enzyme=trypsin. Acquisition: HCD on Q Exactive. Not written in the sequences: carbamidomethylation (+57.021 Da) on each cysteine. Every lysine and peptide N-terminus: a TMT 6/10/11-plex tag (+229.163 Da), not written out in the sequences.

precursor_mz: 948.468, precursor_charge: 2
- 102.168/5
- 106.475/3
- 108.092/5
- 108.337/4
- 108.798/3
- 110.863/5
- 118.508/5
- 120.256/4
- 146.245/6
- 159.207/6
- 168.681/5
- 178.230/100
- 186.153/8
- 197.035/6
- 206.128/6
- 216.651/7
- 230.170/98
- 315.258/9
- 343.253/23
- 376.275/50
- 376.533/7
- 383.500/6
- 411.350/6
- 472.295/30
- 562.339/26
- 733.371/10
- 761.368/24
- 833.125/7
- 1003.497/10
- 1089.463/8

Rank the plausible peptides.
LECELESEDADK
ID confidence: confident

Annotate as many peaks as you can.
376.275  y1
562.339  y3
343.253  b1
472.295  b2
761.368  b4
1003.497  b6
315.258  a1
733.371  a4
230.170  intact tag

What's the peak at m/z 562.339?
Assignment for m/z 562.339: y3, i.e. the last 3 residues (ADK), charge 1+.